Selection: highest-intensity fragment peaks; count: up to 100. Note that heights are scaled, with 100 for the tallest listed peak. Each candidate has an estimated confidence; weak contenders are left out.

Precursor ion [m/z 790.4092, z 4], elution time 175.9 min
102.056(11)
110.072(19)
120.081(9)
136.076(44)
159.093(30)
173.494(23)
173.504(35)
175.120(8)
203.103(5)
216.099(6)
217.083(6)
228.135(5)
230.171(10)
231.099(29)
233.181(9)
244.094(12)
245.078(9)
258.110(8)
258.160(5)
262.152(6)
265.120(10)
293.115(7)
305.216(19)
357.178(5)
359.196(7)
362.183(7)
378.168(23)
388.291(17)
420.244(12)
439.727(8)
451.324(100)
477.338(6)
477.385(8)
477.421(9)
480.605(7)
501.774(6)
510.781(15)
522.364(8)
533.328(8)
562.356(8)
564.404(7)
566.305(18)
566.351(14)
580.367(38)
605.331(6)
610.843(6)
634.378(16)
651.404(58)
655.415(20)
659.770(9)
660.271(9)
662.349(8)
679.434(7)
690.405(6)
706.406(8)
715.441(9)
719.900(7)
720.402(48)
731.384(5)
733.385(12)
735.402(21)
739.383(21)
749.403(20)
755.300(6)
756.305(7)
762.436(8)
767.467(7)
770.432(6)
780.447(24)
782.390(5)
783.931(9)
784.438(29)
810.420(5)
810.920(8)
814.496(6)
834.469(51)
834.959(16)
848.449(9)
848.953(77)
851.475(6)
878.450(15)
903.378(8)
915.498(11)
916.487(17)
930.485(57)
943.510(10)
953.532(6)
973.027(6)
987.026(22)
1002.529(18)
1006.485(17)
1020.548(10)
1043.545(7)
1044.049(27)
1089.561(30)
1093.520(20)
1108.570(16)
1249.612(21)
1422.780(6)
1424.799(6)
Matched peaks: 102.056 immonium E, 136.076 immonium Y, 216.099 internal NE-CO, 217.083 internal TD, 228.135 internal LN, 244.094 internal NE, 245.078 internal DE, 258.110 internal QE, 265.120 internal EY-CO, 293.115 internal EY, 305.216 tag ion, 357.178 internal LNE, 420.244 b1, 451.324 y1, 533.328 b2, 562.356 y2-H2O, 580.367 y2, 634.378 b3, 651.404 y3, 720.402 b7²⁺, 749.403 b4, 762.436 y4-H2O, 780.447 y4, 784.438 b8²⁺, 848.953 b9²⁺, 878.450 b5, 930.485 b10²⁺, 943.510 y5, 987.026 b11²⁺, 1044.049 b12²⁺, 1108.570 b13²⁺, 1422.780 b7-NH3
Rank 1: (+304.21)-DLTDEEK(+304.21)QEYLNEYEAEK(+304.21)
Estimated probability: 99%
Chemical formula: C120[13C]21H219N25[15N]6O49
Calculated monoisotopic mass: 3157.6125 Da
Precursor error: -1.5 ppm
Intensity explained: 47%
Backbone bonds with an ion: 16 of 17
Protein match: SWI/SNF-related matrix-associated actin-dependent regulator of chromatin subfamily E member 1 (Smarce1, O54941)
Precursor neutral mass: 3157.608 Da
Stretches of unproven order: E6-K7

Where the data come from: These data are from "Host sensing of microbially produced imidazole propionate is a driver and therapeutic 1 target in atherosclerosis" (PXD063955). The sample under study is from Mus musculus. Digestion protease: trypsin. Fragmentation was carried out by HCD, with Orbitrap Fusion as the instrument.